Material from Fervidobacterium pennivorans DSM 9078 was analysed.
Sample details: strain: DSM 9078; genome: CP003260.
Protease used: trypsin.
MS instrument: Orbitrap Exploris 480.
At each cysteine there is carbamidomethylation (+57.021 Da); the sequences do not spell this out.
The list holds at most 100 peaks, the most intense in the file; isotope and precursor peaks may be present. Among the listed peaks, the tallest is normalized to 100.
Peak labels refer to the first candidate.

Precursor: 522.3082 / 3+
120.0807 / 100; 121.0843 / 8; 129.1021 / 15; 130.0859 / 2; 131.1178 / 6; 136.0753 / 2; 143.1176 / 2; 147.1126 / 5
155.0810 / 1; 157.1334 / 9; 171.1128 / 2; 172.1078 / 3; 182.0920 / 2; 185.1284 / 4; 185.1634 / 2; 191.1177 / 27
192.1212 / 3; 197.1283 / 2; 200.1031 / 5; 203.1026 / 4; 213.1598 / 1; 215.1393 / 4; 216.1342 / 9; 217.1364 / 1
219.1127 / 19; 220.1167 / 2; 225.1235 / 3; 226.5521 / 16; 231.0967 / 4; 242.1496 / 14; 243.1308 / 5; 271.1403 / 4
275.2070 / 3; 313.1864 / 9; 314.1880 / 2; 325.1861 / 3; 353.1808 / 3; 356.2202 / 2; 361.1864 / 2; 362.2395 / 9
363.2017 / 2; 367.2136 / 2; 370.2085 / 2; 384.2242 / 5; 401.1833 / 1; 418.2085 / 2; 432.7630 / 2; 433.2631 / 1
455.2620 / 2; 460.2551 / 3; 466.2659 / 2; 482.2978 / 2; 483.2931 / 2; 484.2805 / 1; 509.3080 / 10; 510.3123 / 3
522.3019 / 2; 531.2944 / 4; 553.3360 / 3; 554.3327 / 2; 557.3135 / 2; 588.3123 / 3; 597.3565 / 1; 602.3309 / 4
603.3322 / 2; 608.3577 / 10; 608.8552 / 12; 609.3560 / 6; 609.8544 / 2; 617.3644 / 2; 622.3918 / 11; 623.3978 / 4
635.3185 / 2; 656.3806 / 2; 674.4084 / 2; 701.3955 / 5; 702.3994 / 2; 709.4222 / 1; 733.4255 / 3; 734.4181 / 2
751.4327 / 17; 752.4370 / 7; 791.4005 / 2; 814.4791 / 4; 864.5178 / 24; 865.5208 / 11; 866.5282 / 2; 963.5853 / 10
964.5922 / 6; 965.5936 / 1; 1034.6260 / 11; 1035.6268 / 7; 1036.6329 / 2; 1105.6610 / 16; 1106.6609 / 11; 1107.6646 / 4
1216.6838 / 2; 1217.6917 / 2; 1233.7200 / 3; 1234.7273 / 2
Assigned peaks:
ion	m/z
imm(F)	120.0807
imm(F) isotope	121.0843
y1-H2O+	129.1021
y1-NH3+	130.0859
int(AV-CO)	143.1176
y1+	147.1126
int(AI-CO)	157.1334
int(AV)	171.1128
int(QA-CO)	172.1078
int(AI)	185.1284
int(VL-CO)	185.1634
a2+	191.1177
a2+ isotope	192.1212
int(QA)	200.1031
int(VL)	213.1598
int(SK)	216.1342
int(SK) isotope	217.1364
b2+	219.1127
b2+ isotope	220.1167
int(IQ)	242.1496
int(QAA)	271.1403
y2+	275.2070
int(AIQ)	313.1864
int(AIQ) isotope	314.1880
int(LEL)	356.2202
y3+	362.2395
int(FSK)	363.2017
y6-H2O++	367.2136
int(QAAV)	370.2085
int(AIQA)	384.2242
y7++	432.7630
y7++ isotope	433.2631
b4+	460.2551
y8++	482.2978
y4+	509.3080
y4+ isotope	510.3123
b5+	531.2944
y10++	553.3360
b6+	602.3309
b6+ isotope	603.3322
y11-H2O++	608.3577
y11-NH3++	608.8552
y11-NH3++ isotope	609.3560
y11-NH3++ 2nd isotope	609.8544
y11++	617.3644
y5+	622.3918
y5+ isotope	623.3978
b7+	701.3955
b7+ isotope	702.3994
y13++	709.4222
y6-H2O+	733.4255
y6+	751.4327
y6+ isotope	752.4370
b8+	814.4791
y7+	864.5178
y7+ isotope	865.5208
y7+ 2nd isotope	866.5282
y8+	963.5853
y8+ isotope	964.5922
y8+ 2nd isotope	965.5936
y9+	1034.6260
y9+ isotope	1035.6268
y9+ 2nd isotope	1036.6329
y10+	1105.6610
y10+ isotope	1106.6609
y10+ 2nd isotope	1107.6646
y11-NH3+	1216.6838
y11-NH3+ isotope	1217.6917
y11+	1233.7200
y11+ isotope	1234.7273
Proposed peptides:
1. FAIQAAVLELFSKK: confident, 99%
Mods: none
Formula: C75H121N17O19
Theoretical neutral mass: 1563.9025 Da
Taxon: Fervidobacterium pennivorans
Precursor neutral mass: 1563.903 Da
Order not fixed by the main ion series: none